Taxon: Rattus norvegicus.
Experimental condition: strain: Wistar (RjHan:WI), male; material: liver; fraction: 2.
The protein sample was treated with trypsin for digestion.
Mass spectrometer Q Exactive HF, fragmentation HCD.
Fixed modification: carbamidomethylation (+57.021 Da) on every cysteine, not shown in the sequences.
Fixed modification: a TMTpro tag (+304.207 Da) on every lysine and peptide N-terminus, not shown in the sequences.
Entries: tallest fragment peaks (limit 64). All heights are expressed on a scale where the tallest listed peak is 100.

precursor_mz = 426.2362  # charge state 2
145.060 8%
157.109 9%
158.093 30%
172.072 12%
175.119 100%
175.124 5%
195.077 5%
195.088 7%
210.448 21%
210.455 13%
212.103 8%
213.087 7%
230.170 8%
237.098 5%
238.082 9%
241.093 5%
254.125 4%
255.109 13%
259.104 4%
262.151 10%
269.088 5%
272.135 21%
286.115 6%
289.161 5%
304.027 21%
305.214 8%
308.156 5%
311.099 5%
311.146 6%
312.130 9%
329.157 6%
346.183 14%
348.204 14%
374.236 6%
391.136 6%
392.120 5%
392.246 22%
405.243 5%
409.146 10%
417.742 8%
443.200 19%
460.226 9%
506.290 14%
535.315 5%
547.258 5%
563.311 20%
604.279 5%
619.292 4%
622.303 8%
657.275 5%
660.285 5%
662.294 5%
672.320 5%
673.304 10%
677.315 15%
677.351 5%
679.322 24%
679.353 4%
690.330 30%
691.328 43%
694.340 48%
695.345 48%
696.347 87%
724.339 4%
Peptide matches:
- SGGGGGR (prob. 80%)
Neutral mass: 850.458 Da
Fragment matches:
| m/z | ion |
|---|---|
| 157.109 | y(1)-18 |
| 158.093 | y(1)-17 |
| 172.072 | int. GGG |
| 175.119 | y(1) |
| 272.135 | y(3)-17 |
| 289.161 | y(3) |
| 305.214 | whole tag |
| 329.157 | y(4)-17 |
| 346.183 | y(4) |
| 392.246 | b(1) |
| 443.200 | y(6)-17 |
| 460.226 | y(6) |
| 506.290 | b(3) |
| 535.315 | a(4) |
| 563.311 | b(4) |
| 677.351 | b(6) |